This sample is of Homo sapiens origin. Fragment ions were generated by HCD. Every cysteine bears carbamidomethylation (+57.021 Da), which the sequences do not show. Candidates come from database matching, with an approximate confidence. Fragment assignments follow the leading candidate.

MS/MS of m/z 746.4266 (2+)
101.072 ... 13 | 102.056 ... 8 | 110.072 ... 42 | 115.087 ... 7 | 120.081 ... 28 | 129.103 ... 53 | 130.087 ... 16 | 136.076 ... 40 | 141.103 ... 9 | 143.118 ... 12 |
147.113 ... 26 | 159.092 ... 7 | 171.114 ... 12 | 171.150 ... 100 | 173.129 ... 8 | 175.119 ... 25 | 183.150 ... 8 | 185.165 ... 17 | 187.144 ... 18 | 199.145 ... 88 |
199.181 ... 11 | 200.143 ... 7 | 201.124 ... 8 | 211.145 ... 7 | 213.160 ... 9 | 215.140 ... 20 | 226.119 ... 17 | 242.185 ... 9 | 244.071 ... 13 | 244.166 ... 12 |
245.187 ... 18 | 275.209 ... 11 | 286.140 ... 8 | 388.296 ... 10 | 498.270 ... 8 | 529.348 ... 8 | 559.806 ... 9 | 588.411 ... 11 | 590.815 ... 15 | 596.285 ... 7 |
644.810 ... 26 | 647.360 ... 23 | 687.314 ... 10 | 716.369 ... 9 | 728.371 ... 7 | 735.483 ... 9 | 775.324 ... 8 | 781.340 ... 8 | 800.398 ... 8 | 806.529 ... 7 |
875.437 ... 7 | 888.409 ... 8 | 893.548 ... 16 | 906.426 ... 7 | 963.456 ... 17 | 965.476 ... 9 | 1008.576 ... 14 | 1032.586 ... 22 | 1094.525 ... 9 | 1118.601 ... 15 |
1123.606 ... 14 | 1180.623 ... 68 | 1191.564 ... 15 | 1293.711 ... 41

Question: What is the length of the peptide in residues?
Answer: Residues: 14.

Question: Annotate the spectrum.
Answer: 120.081 immonium F, 129.103 y1-H2O, 130.087 y1-NH3, 143.118 internal-IG-CO, 147.113 y1, 171.114 internal-IG, 171.150 a2, 173.129 internal-TV-CO, 185.165 internal-VI-CO, 199.145 b2, 201.124 internal-TV, 213.160 internal-VI, 242.185 internal-LK, 275.209 y2, 286.140 internal-IGD, 388.296 y3, 588.411 y5, 590.815 y11^2, 647.360 y12^2, 735.483 y6, 893.548 y8, 1008.576 y9, 1123.606 y10, 1180.623 y11, 1293.711 y12

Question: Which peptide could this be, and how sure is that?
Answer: VVIGDDSAFTVLKK
Confidence: 99%

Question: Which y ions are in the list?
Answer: y1, y2, y3, y5, y6, y8, y9, y10, y11 and y12.

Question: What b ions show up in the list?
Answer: b2.